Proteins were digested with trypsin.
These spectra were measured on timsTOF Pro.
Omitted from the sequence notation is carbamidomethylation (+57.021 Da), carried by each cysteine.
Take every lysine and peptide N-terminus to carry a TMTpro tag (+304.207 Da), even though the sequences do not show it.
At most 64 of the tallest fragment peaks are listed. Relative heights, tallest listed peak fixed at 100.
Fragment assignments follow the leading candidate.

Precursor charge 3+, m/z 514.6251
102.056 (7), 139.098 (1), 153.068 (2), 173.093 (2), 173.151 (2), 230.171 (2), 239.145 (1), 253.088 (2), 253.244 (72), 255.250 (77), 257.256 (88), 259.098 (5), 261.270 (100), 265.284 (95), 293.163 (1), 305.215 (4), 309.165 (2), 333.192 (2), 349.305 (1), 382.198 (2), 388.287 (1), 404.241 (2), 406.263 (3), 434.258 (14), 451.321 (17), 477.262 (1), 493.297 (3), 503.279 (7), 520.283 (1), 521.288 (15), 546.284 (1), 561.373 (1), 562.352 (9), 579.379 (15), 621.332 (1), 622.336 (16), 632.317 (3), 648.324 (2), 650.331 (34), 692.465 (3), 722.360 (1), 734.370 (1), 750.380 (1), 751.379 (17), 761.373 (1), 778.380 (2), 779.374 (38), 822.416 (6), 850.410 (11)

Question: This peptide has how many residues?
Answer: Its length is 8 residues.

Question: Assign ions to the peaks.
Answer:
| m/z | ion |
|---|---|
| 102.056 | immonium E |
| 305.215 | tag ion |
| 406.263 | a1 |
| 434.258 | b1 |
| 451.321 | y1 |
| 493.297 | a2 |
| 503.279 | b2-H2O |
| 521.288 | b2 |
| 562.352 | y2-NH3 |
| 579.379 | y2 |
| 622.336 | a3 |
| 632.317 | b3-H2O |
| 650.331 | b3 |
| 692.465 | y3 |
| 751.379 | a4 |
| 761.373 | b4-H2O |
| 779.374 | b4 |
| 822.416 | a5 |
| 850.410 | b5 |

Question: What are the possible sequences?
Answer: ESEEALQK
Estimated probability: 99%

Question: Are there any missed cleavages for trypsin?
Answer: No, none.

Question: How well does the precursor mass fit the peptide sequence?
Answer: Calculation gives m/z 514.6271, hence an error of -3.8 ppm.